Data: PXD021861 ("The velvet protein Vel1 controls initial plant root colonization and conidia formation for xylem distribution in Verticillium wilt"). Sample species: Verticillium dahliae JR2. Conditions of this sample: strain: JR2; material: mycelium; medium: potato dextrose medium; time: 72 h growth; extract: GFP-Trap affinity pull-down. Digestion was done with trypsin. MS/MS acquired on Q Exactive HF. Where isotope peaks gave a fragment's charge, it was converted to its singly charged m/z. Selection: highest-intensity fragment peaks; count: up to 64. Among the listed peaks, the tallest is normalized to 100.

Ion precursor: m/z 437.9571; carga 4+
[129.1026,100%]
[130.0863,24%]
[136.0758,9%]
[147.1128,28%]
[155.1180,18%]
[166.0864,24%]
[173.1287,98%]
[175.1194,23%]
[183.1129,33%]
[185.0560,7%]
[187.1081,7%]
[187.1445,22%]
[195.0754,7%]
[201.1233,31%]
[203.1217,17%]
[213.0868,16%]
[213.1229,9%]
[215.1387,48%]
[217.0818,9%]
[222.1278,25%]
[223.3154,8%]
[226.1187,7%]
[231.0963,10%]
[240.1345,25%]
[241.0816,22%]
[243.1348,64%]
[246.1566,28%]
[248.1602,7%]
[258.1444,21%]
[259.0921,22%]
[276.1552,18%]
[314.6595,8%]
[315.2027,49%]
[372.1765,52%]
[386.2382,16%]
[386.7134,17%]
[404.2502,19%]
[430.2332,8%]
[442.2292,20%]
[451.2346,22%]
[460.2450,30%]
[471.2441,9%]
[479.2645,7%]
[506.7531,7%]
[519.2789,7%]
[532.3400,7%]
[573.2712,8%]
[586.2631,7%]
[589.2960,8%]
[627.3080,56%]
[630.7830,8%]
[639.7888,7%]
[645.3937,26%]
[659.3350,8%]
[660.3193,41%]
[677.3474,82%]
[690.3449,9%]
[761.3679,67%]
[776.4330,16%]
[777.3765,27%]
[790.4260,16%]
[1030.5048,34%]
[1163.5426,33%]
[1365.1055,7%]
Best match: IEEVDDEEEEKKEK
P(correct): 0.99
Theoretical neutral mass: 1747.8000 Da
Precursor error: -0.4 ppm
Explained intensity: 38%
Bond coverage: 10 of 13
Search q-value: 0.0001
Observed mass: 1747.799 Da
Order taken from the database: I1-E2, D6-E7
Identified fragments: y1 (147.1128), y2 (276.1552), y3 (404.2502), y4 (532.3400), y6 (790.4260), y7(2+) (460.2450), y9 (1163.5426), y10(2+) (639.7888), b2 (243.1348), b3 (372.1765), b4 (471.2441), y1-H2O (129.1026), y1-NH3 (130.0863), y2-H2O (258.1444), y3-H2O (386.2382), y6-H2O(2+) (386.7134), y7-H2O(2+) (451.2346), y8-H2O (1030.5048), y9-H2O(2+) (573.2712), y10-H2O(2+) (630.7830), a2 (215.1387)